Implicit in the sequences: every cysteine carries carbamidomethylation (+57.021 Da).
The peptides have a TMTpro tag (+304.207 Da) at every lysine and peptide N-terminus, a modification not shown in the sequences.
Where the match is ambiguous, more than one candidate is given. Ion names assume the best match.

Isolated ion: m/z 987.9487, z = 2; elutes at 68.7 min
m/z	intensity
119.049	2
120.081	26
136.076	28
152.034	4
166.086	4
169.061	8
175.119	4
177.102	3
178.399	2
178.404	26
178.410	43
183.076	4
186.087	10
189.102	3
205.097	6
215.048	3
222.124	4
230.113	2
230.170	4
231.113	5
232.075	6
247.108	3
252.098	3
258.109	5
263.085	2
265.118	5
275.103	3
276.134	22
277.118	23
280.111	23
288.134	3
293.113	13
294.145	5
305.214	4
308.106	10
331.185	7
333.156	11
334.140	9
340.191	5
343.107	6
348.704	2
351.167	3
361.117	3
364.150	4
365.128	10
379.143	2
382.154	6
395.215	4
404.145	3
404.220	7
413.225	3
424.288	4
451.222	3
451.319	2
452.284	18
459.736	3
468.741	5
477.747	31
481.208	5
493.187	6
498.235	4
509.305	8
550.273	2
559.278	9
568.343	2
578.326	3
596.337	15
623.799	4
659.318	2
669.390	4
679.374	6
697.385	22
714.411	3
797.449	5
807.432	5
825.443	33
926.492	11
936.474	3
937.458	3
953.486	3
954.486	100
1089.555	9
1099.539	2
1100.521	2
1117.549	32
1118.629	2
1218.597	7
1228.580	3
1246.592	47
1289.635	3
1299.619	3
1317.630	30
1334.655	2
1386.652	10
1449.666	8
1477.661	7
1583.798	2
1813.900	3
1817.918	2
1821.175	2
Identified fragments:
m/z 166.086: y1
m/z 294.145: y2
m/z 351.167: y3
m/z 498.235: y4
m/z 452.284: b1
m/z 509.305: b2
m/z 596.337: b3
m/z 697.385: b4
m/z 825.443: b5
m/z 954.486: b6
m/z 1117.549: b7
m/z 1246.592: b8
m/z 1317.630: b9
m/z 1477.661: b10
m/z 276.134: y2-H2O
m/z 277.118: y2-NH3
m/z 333.156: y3-H2O
m/z 334.140: y3-NH3
m/z 481.208: y4-NH3
m/z 578.326: b3-H2O
m/z 679.374: b4-H2O
m/z 807.432: b5-H2O
m/z 936.474: b6-H2O
m/z 937.458: b6-NH3
m/z 1099.539: b7-H2O
m/z 1100.521: b7-NH3
m/z 1228.580: b8-H2O
m/z 1299.619: b9-H2O
m/z 424.288: a1
m/z 568.343: a3
m/z 669.390: a4
m/z 797.449: a5
m/z 926.492: a6
m/z 1089.555: a7
m/z 1218.597: a8
m/z 1289.635: a9
m/z 1449.666: a10
m/z 177.102: internal FG-CO
m/z 186.087: internal GQ
m/z 205.097: internal FG
m/z 230.113: internal TQ
m/z 232.075: internal AC
m/z 258.109: internal QE
m/z 265.118: internal EY-CO
m/z 275.103: internal EY-H2O
m/z 280.111: internal CF-CO
m/z 293.113: internal EY
m/z 308.106: internal CF
m/z 343.107: internal EAC-H2O
m/z 361.117: internal EAC
m/z 364.150: internal YEA
m/z 365.128: internal CFG
m/z 379.143: internal ACF
m/z 493.187: internal CFGQ
m/z 120.081: imm F
m/z 136.076: imm Y
m/z 305.214: cleaved tag
Rank 1: FGSTQEYEACFGQF (prob. 99%)
Modifications: only the fixed ones; Molecular formula: C83[13C]7H124N18[15N]2O28S; Monoisotopic mass: 1973.8790 Da; Precursor error: +1.9 ppm; Intensity explained: 72%; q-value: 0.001; Source protein: Multifunctional protein CAD (CAD, P27708); Position in protein: 2152-2165; Species: Homo sapiens; Specificity: one end was not made by the enzyme; Stretches of unproven order: none

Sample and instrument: The sample was prepared from Homo sapiens. Digested with trypsin. How were the spectra acquired? On Orbitrap Fusion Lumos, using HCD.